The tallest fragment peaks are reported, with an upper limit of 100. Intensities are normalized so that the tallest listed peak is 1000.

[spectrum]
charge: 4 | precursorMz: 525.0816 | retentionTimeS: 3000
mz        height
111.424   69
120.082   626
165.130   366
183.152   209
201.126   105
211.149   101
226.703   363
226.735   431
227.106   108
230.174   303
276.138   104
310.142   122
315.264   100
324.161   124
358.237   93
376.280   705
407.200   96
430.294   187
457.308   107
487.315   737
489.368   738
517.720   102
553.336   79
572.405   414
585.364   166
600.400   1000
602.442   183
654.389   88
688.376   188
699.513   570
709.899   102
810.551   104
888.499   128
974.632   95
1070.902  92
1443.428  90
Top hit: [TMT6plex]-LSGLPPETVFQPLLK[TMT6plex]
ID confidence: 99%
Alternative assignments: none
Mods: a TMT 6/10/11-plex tag on the N-terminus and a TMT 6/10/11-plex tag on K15 | Formula: C94[13C]8H167N19[15N]2O25 | Explained intensity: 71%
Fragment matches: b4 at 600.400; y2 at 489.368; b3 at 487.315; y1 at 376.280; imm F at 120.082; y4 at 699.513; a4 at 572.405; tag ion at 230.174; LP-CO internal at 183.152; b2 at 430.294; y3 at 602.442; PPE internal at 324.161; PE internal at 227.106; TV internal at 201.126; FQ internal at 276.138; y5-NH3 at 810.551; LP internal at 211.149; a1 at 315.264; y6 at 974.632

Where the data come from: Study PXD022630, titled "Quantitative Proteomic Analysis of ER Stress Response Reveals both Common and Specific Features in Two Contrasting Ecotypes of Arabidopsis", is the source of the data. This one is from Arabidopsis thaliana. Recorded for this sample: material: whole seedlings. The proteins were cleaved with trypsin. The fragmentation method was HCD, and the measurements were made on Q Exactive.